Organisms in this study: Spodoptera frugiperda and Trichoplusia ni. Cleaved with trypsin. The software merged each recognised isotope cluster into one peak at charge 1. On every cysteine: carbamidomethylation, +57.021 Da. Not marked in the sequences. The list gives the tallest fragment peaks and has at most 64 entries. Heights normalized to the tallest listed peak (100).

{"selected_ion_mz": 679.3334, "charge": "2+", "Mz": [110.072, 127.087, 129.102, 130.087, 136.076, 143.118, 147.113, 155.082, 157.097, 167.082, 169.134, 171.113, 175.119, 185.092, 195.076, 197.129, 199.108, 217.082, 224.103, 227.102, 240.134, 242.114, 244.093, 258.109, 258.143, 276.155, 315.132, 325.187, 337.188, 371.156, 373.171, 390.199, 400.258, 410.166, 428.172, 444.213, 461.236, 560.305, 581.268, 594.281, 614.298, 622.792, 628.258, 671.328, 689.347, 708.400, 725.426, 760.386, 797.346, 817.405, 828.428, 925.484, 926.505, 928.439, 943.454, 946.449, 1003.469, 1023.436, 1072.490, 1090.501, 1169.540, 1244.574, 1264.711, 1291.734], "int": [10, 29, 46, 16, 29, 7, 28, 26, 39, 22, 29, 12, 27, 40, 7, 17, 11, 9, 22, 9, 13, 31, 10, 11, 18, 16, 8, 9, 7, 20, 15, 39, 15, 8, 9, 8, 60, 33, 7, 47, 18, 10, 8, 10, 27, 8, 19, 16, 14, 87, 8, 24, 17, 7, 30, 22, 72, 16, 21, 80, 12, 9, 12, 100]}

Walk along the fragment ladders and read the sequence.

The precursor at m/z 679.3334 with charge 2+ has a neutral mass of 1356.652 Da.

y ladder as read from the C-terminus, with water plus a proton (19.018) as the base:
y1 147.113: +128.095 = K
y2 276.155: +129.042 = E
y3 390.199: +114.044 = N
y4 461.236: +71.037 = A
y5 560.305: +99.069 = V
y6 689.347: +129.042 = E
y7 760.386: +71.039 = A
y8 817.405: +57.019 = G
y9 946.449: +129.044 = E
y10 1003.469: +57.020 = G
y11 1090.501: +87.032 = S
y13 1244.574: +154.073 = maybe G + P; order not shown
MH+ minus the last y ion: 113.09 = L/I

Together the steps give L{154.073}SGEGAEVANEK, with each open stretch written as its mass. I and L are not distinguished.

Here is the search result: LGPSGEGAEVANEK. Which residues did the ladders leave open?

GP weighs 154.074, for the gap of 154.073.
Peptide mass: 1356.652 Da (calculated).

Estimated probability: 99%
Fragment ions: int. GP-CO at 127.087 | y1-H2O at 129.102 | y1-NH3 at 130.087 | a2 at 143.118 | y1 at 147.113 | int. GP at 155.082 | int. PS-CO at 157.097 | int. PS-H2O at 167.082 | b2 at 171.113 | int. PS at 185.092 | int. GPS-H2O at 224.103 | int. GPS at 242.114 | int. NE at 244.093 | int. EGA at 258.109 | y2-H2O at 258.143 | y2 at 276.155 | int. ANE at 315.132 | b4-H2O at 337.188 | int. PSGE at 371.156 | y3-NH3 at 373.171 | y3 at 390.199 | y4-NH3 at 444.213 | y4 at 461.236 | y5 at 560.305 | y12 2+ at 594.281 | y13 2+ at 622.792 | y6 at 689.347 | y7 at 760.386 | y8 at 817.405 | y9-H2O at 928.439 | y9 at 946.449 | y10 at 1003.469 | y11-H2O at 1072.490 | y11 at 1090.501 | y12-H2O at 1169.540 | y13 at 1244.574